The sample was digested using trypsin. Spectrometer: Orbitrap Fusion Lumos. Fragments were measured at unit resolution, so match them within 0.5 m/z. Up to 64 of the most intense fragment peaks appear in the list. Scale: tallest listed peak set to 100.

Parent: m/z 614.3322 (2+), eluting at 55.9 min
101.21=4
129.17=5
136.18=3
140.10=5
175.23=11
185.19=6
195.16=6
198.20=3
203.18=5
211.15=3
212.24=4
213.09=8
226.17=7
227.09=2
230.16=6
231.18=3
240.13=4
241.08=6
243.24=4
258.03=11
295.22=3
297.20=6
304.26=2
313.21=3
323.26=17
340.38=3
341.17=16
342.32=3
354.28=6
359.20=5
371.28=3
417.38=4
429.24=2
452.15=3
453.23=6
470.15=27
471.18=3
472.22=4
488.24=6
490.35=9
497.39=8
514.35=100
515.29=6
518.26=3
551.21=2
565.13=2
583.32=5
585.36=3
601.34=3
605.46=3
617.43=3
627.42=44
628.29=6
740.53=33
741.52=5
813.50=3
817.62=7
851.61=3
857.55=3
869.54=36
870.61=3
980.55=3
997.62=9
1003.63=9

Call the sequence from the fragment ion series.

Precursor at m/z 614.3322 and 2+, hence neutral mass 1226.650 Da.

The y ions, taken from the C-terminus, build up from water plus a proton (19.018):
y1 175.23: +156.21 = R
y2 304.26: +129.03 = E
y3 417.38: +113.12 = L/I
y4 514.35: +96.97 = P
y5 627.42: +113.07 = L/I
y6 740.53: +113.11 = L/I
y7 869.54: +129.01 = E
y8 997.62: +128.08 = K/Q
Subtracting the last y ion from MH+: 230.04 = tentatively D + D, or E + T, or M + V, order unknown

b ladder, read from the N-terminal end, beginning with a proton (1.007):
b2 231.18: +230.17 = tentatively D + D, or E + T, or M + V, order unknown
b3 359.20: +128.02 = K/Q
b4 488.24: +129.04 = E
b5 601.34: +113.10 = L/I

Result: {230.17}(K/Q)ELLPLER, incomplete where a mass is shown. Leu and Ile weigh the same, so both are written L.

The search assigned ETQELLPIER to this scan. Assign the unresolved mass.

The gap of 230.17 is ET, calculated 230.090.
Peptide mass: 1226.651 Da (calculated).

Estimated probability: 0.99
Peak identities:
m/z 175.23: y1
m/z 304.26: y2
m/z 417.38: y3
m/z 514.35: y4
m/z 627.42: y5
m/z 740.53: y6
m/z 869.54: y7
m/z 997.62: y8
m/z 231.18: b2
m/z 359.20: b3
m/z 488.24: b4
m/z 601.34: b5
m/z 497.39: y4-NH3
m/z 851.61: y7-H2O
m/z 980.55: y8-NH3
m/z 490.35: y8-H2O++
m/z 213.09: b2-H2O
m/z 341.17: b3-H2O
m/z 470.15: b4-H2O
m/z 583.32: b5-H2O
m/z 203.18: a2
m/z 515.29: y4 isotope
m/z 628.29: y5 isotope
m/z 741.52: y6 isotope
m/z 870.61: y7 isotope